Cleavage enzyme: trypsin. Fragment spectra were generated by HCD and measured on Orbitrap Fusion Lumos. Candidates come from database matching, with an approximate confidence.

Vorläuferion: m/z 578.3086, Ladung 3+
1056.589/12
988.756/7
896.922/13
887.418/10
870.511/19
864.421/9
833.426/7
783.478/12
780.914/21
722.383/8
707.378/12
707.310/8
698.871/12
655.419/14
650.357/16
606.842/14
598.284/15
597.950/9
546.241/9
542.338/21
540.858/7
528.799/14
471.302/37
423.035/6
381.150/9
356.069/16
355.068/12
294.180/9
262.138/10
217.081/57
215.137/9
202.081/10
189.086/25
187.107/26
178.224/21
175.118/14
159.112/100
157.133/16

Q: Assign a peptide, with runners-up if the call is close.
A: ATFNSGVWSQLAPAKR
Estimated confidence: 0.99
Also possible: none close

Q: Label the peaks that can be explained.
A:
mz,ion
471.302,y4
780.914,y14++
542.338,y5
870.511,y8
650.357,y12++
528.799,y9++
175.118,y1
606.842,y11++
655.419,y6
783.478,y7
698.871,y13-NH3++
707.378,y13++
1056.589,y9

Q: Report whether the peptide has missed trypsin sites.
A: The enzyme failed to cut after K15, giving a count of 1.

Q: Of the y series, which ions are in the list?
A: y1, y4, y5, y6, y7, y8, y9, y11, y12, y13 and y14.

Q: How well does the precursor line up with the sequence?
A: The deviation from the calculated m/z of 578.3092 is -1.0 ppm.